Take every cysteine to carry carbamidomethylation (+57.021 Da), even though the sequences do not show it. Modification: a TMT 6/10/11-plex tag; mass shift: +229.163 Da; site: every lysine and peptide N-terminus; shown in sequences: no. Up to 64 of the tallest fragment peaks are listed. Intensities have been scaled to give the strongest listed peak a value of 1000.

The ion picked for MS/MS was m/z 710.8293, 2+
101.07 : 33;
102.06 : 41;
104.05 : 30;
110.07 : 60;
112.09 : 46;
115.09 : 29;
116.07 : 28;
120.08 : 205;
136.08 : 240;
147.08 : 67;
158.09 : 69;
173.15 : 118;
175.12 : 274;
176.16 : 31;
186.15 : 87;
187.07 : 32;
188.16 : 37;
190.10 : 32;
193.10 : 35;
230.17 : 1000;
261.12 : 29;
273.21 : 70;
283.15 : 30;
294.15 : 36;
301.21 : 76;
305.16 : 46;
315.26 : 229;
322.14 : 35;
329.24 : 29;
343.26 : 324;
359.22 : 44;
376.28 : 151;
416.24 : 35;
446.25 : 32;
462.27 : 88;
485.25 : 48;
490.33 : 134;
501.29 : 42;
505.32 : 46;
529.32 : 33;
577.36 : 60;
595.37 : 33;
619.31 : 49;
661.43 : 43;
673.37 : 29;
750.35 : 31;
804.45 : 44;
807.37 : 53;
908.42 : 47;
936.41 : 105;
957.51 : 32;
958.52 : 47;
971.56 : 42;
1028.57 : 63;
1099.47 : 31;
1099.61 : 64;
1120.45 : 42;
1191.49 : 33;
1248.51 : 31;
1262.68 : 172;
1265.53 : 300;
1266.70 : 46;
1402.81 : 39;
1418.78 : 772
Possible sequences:
* AGCTMGEYFR	99%
Modified residues: only the fixed ones; Elemental formula: C58[13C]4H94N15[15N]O18S2; Calculated monoisotopic mass: 1419.6478 Da; Intensity explained: 40%
Fragment annotation: 102.06: immonium E, 104.05: immonium M, 112.09: immonium R-NH3, 120.08: immonium F, 136.08: immonium Y, 158.09: y1-NH3, 175.12: y1, 230.17: intact tag, 273.21: a1, 301.21: b1, 305.16: y2-NH3, 485.25: y3, 619.31: b4, 750.35: b5, 807.37: b6, 908.42: a7, 936.41: b7, 1099.47: b8, 1120.45: y9

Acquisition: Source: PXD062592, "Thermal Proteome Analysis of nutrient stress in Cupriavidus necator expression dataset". Species sampled: Cupriavidus necator H16. Sample conditions: strain: H16; material: cells. Digested with trypsin. Instrument of acquisition: Q Exactive. Fragments with a clear isotope pattern were recalculated as singly charged ions.